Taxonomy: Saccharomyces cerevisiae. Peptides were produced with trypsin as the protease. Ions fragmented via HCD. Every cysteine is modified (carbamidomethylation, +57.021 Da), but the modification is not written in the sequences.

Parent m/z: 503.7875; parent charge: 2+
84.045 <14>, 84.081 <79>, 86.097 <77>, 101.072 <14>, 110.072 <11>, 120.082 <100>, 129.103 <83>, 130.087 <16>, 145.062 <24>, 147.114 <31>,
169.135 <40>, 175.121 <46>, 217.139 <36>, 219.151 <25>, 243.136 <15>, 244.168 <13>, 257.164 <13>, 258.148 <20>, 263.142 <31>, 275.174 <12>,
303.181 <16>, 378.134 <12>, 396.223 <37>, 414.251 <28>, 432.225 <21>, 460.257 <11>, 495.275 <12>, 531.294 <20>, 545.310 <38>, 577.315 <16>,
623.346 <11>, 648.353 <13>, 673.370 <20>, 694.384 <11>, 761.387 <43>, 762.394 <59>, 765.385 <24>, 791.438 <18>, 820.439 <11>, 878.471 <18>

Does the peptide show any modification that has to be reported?
Modifications to report: none.

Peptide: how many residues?
Residue count: 8.

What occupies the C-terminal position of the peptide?
K (lysine).

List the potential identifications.
KIDDFIQK, probability 0.99

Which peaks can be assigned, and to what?
- Q-NH3 immonium, 84.045
- K-NH3 immonium, 84.081
- L/I immonium, 86.097
- Q immonium, 101.072
- F immonium, 120.082
- y1-H2O, 129.103
- y1-NH3, 130.087
- y1, 147.114
- y2-NH3, 258.148
- y2, 275.174
- p-NH3 2+, 495.275
- y6, 765.385
- y7, 878.471

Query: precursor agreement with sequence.
Against the calculated m/z of 503.7820, the error is +10.9 ppm.

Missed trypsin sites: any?
The number of missed sites is 1: after K1.